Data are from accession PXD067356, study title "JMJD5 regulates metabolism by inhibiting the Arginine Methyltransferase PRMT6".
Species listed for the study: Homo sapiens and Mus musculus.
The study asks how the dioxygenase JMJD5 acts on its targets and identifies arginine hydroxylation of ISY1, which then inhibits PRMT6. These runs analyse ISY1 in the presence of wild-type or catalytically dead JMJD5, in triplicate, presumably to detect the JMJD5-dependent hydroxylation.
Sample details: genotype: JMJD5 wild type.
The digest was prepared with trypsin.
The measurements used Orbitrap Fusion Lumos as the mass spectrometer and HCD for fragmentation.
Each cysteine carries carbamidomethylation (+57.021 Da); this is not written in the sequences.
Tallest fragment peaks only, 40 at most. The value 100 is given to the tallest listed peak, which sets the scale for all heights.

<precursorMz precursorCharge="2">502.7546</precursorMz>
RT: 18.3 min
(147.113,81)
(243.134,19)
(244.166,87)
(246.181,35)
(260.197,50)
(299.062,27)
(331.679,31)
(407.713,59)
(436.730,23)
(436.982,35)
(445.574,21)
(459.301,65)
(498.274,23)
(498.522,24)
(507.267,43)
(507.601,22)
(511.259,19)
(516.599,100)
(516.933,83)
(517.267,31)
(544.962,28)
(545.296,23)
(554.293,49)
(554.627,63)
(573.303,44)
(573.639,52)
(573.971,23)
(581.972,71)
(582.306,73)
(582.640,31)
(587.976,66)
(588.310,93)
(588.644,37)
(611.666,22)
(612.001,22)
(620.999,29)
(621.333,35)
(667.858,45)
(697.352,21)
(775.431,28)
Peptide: DNSNSLQVK (confidence 75%)
Neutral mass: 1003.495 Da
Fragment matches:
147.113 → y1
244.166 → y4 2+
246.181 → y2
436.730 → y8-NH3 2+
775.431 → y7